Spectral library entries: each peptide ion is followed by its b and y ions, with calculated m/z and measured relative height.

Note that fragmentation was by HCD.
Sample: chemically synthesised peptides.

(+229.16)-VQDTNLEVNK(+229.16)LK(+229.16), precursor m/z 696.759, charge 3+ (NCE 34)
    329.239, 64% [b1]
    376.276, 70% [y1]
    423.812, 23% [y3^2+]
    457.297, 28% [b2]
    480.834, 33% [y4^2+]
    489.360, 39% [y2]
    530.368, 70% [y5^2+]
    572.324, 100% [b3]
    594.889, 23% [y6^2+]
    651.431, 21% [y7^2+]
    673.372, 12% [b4]
    708.453, 17% [y8^2+]
    758.977, 97% [y9^2+]
    787.415, 41% [b5]
    800.459, 36% [b10^2+]
    816.490, 26% [y10^2+]
    846.618, 8% [y3]
    857.001, 26% [b11^2+]
    880.520, 57% [y11^2+]
    900.499, 17% [b6]
    960.661, 28% [y4]
    1029.541, 26% [b7]
    1059.729, 13% [y5]
    1128.610, 7% [b8]
    1188.772, 8% [y6]

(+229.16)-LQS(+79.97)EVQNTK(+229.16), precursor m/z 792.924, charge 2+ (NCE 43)
    343.254, 100% [b1]
    376.276, 54% [y1]
    471.313, 48% [b2]
    477.323, 40% [y2]
    591.366, 37% [y3]
    719.425, 29% [y4]
    818.493, 12% [y5]
    947.536, 6% [y6]

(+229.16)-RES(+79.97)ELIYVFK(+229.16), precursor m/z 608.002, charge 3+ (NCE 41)
    193.639, 14% [b1^2+]
    258.161, 16% [b2^2+]
    341.660, 14% [b3^2+]
    376.276, 96% [y1]
    386.271, 6% [b1]
    406.181, 15% [b4^2+]
    462.723, 27% [b5^2+]
    519.265, 4% [b6^2+]
    523.344, 100% [y2]
    622.413, 38% [y3]
    785.476, 32% [y4]
    898.560, 8% [y5]

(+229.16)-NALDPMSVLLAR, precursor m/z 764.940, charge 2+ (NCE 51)
    175.119, 49% [y1]
    246.156, 9% [y2]
    344.213, 60% [b1]
    359.240, 5% [y3]
    415.250, 42% [b2]
    472.324, 5% [y4]
    528.334, 15% [b3]
    571.393, 5% [y5]
    643.361, 100% [b4]
    658.425, 3% [y6]
    740.414, 7% [b5]
    789.465, 1% [y7]
    871.455, 4% [b6]
    886.518, 24% [y8]
    958.487, 3% [b7]

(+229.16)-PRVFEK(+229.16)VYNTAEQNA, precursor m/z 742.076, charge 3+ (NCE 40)
    204.098, 18% [y2]
    242.166, 6% [b2^2+]
    332.156, 3% [y3]
    429.755, 3% [b5^2+]
    483.324, 4% [b2]
    608.384, 35% [b6^2+]
    657.919, 40% [b7^2+]
    729.461, 3% [b4]
    739.450, 35% [b8^2+]
    796.472, 100% [b9^2+]
    846.995, 65% [b10^2+]
    858.503, 14% [b5]
    882.514, 38% [b11^2+]
    947.035, 33% [b12^2+]

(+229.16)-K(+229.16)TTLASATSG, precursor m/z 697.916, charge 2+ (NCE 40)
    163.071, 17% [y2]
    264.119, 6% [y3]
    487.326, 84% [b5^2+]
    530.842, 100% [b6^2+]
    566.361, 27% [b7^2+]
    587.428, 9% [b1]
    616.884, 8% [b8^2+]
    660.400, 1% [b9^2+]
    688.476, 4% [b2]
    789.523, 7% [b3]
    902.608, 8% [b4]
    973.645, 10% [b5]
    1060.677, 7% [b6]
    1131.714, 2% [b7]

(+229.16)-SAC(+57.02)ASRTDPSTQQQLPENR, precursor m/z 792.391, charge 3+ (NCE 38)
    175.119, 5% [y1]
    289.162, 14% [y2]
    317.202, 2% [b1]
    388.239, 1% [b2]
    431.724, 2% [b6^2+]
    482.248, 1% [b7^2+]
    515.257, 11% [y4]
    539.761, 100% [b8^2+]
    548.270, 3% [b3]
    619.307, 2% [b4]
    628.341, 4% [y5]
    706.339, 2% [b5]
    746.357, 3% [b12^2+]
    756.400, 3% [y6]
    810.386, 4% [b13^2+]
    874.415, 8% [b14^2+]
    884.458, 2% [y7]
    930.957, 5% [b15^2+]
    1012.517, 1% [y8]
    1044.005, 1% [b17^2+]
    1078.515, 4% [b8]
    1297.650, 23% [y11]